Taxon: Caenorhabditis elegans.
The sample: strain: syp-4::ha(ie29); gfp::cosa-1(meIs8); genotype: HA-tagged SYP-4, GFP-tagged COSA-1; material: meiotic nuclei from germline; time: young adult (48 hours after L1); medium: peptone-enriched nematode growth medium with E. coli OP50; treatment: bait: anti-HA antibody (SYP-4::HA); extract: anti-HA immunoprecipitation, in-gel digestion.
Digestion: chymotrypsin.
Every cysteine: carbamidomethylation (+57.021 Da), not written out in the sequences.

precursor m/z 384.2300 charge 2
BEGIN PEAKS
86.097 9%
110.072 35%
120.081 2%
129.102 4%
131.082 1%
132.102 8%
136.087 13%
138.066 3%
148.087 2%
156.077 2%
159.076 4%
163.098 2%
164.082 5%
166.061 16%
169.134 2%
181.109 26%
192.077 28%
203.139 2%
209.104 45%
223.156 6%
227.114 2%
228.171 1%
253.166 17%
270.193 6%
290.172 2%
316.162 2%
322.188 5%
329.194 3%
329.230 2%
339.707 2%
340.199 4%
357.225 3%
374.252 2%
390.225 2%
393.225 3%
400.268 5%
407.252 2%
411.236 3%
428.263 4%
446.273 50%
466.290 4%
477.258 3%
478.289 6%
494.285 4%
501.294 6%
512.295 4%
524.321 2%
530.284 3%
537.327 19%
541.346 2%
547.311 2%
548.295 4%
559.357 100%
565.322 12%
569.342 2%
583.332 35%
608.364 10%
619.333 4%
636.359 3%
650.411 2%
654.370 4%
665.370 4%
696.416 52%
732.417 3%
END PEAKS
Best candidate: AHLRSAL
Conf.: almost certain, 99%
Modifications: none; Chemical formula: C33H58N12O9; Explained intensity: 68%; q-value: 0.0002; Neutral mass: 766.445 Da; Cleavage: one end was not made by the enzyme; Order taken from the database: none
Assigned peaks: [(86.097, "imm(L/I)"), (110.072, "imm(H)"), (131.082, "int. SA-CO"), (132.102, "y1+"), (159.076, "int. SA"), (181.109, "a2+"), (203.139, "y2+"), (209.104, "b2+"), (270.193, "int. LR"), (290.172, "y3+"), (322.188, "b3+"), (339.707, "y6-H2O++"), (340.199, "y6-NH3++"), (357.225, "int. LRS"), (407.252, "int. HLR"), (428.263, "y4-H2O+"), (446.273, "y4+"), (478.289, "b4+"), (494.285, "int. HLRS"), (537.327, "a5+"), (541.346, "y5-H2O+"), (547.311, "b5-H2O+"), (548.295, "b5-NH3+"), (559.357, "y5+"), (565.322, "b5+"), (608.364, "a6+"), (619.333, "b6-NH3+"), (636.359, "b6+"), (696.416, "y6+")]